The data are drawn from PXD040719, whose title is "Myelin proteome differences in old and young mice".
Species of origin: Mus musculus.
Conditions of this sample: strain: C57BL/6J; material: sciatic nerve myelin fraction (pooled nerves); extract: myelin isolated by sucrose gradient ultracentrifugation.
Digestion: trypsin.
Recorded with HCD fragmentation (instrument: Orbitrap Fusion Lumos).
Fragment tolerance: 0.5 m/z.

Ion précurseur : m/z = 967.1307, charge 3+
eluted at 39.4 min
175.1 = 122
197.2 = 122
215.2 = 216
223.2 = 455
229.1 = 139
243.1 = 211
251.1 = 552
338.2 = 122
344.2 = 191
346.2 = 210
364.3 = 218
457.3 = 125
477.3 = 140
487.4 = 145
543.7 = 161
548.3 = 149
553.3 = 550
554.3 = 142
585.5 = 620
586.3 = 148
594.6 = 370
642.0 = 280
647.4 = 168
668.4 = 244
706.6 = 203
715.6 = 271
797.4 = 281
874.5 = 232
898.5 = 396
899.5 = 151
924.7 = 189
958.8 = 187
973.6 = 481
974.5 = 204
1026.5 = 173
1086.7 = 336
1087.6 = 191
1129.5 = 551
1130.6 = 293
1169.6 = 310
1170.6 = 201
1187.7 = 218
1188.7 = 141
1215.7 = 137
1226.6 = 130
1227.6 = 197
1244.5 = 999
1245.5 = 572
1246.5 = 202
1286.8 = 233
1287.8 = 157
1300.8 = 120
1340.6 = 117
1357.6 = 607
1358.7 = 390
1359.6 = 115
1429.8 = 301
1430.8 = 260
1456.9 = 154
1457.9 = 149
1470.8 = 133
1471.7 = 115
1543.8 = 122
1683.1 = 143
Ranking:
1. IHYTNTSGVLTLEILDCQTEDGGTYR - confident, 99%
Modified residues: none; Theoretical neutral mass: 2898.3706 Da; Precursor mass error: -0.1 ppm; Observed mass: 2898.370 Da
Marked peaks: 175.1: y1; 223.2: a2; 251.1: b2; 338.2: y2; 487.4: b9^2; 553.3: y5; 554.3: y5 M+1; 594.6: b11^2; 668.4: y6; 706.6: b13-H2O^2; 715.6: b13^2; 797.4: y7; 874.5: b8; 898.5: y8; 899.5: y8 M+1; 973.6: b9; 974.5: b9 M+1; 1026.5: y9; 1086.7: b10; 1087.6: b10 M+1; 1129.5: y10; 1130.6: y10 M+1; 1169.6: b11-H2O; 1187.7: b11; 1188.7: b11 M+1; 1226.6: y11-H2O; 1227.6: y11-NH3; 1244.5: y11; 1245.5: y11 M+1; 1300.8: b12; 1340.6: y12-NH3; 1357.6: y12; 1358.7: y12 M+1; 1429.8: b13; 1430.8: b13 M+1; 1470.8: y13; 1471.7: y13 M+1